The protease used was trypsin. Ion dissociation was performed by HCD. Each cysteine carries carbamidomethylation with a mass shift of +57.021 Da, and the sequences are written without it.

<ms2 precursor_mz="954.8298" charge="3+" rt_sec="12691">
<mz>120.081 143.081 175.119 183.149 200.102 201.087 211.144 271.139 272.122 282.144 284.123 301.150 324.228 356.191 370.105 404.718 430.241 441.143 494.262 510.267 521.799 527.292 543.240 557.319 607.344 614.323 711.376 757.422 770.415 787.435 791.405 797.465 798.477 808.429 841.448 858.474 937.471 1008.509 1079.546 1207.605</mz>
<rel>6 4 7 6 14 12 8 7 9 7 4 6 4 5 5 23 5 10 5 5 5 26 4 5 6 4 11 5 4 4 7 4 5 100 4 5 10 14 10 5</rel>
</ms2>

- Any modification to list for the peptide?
  None to report.

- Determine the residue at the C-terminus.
  It is arginine (R).

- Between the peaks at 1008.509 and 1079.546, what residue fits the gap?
  Peak-to-peak difference 71.037; matches alanine (A), residue mass 71.037.

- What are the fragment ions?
  int AA = 143.081, y1+ = 175.119, int PL-CO = 183.149, b2+ = 200.102, int AE = 201.087, int PL = 211.144, int AAQ = 271.139, int AAE = 272.122, int PPS = 282.144, b3-NH3+ = 284.123, b3+ = 301.150, int PLL = 324.228, y7++ = 356.191, y8++ = 404.718, y4+ = 430.241, b5-NH3+ = 494.262, y5-NH3+ = 510.267, y5+ = 527.292, b6-NH3+ = 607.344, y6+ = 614.323, y7+ = 711.376, b7+ = 787.435, y8-NH3+ = 791.405, y8+ = 808.429, b8-NH3+ = 841.448, b8+ = 858.474, y9+ = 937.471, y10+ = 1008.509, y11+ = 1079.546, y12+ = 1207.605

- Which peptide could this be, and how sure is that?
  - QATPLLYALAAEAEAAAQAAEPPSPPASR (prob. 99%)